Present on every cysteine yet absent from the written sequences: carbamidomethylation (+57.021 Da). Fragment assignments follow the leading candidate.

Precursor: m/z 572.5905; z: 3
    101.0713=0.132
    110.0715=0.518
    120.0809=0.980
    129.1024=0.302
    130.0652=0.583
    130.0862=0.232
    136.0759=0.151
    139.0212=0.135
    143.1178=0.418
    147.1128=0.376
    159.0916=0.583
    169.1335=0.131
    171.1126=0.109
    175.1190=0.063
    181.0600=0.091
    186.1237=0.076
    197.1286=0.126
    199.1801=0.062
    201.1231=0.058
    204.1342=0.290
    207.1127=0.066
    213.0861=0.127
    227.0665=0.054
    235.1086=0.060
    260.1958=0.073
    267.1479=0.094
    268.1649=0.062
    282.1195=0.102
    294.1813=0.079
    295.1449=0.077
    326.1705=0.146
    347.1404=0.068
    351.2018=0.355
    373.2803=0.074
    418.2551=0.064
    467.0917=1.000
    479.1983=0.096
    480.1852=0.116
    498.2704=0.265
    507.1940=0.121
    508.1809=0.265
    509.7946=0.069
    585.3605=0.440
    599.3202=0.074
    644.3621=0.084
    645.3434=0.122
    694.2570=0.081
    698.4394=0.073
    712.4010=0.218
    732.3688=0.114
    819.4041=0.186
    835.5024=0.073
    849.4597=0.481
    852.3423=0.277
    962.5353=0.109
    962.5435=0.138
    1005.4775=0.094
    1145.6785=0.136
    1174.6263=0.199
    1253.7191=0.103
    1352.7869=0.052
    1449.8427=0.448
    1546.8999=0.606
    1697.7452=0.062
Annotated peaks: 147.1128: y1 +K; 204.1342: y2 +G; 351.2018: y3 +F; 498.2704: y4 +F; 645.3434: y5 +F; 732.3688: y6 +S; 819.4041: y7 +S; 1005.4775: y8 +W; 129.1024: y1-H2O; 130.0862: y1-NH3; 186.1237: y2-H2O; 227.0665: b2-NH3; 507.1940: b5-H2O; 508.1809: b5-NH3; 694.2570: b6-NH3; 347.1404: b6-H2O++; 101.0713: a1; 282.1195: internal SGH; 110.0715: imm H; 120.0809: imm F; 159.0916: imm W
Top candidate: QDSGHWWSSFFFGK, confident, 99%
Modifications: none | Error: -1.8 ppm | Matched intensity: 41% | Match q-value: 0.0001 | Precursor neutral mass: 1714.750 Da | Residues whose order the peaks leave open: Q1-W6

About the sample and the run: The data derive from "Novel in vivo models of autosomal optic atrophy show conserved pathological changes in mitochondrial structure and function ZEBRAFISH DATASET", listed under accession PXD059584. Sample: Danio rerio. Sample details: material: larval heads. Proteolytic enzyme: trypsin. Analysis was carried out on Q Exactive. Fragments with a clear isotope pattern were recalculated as singly charged ions.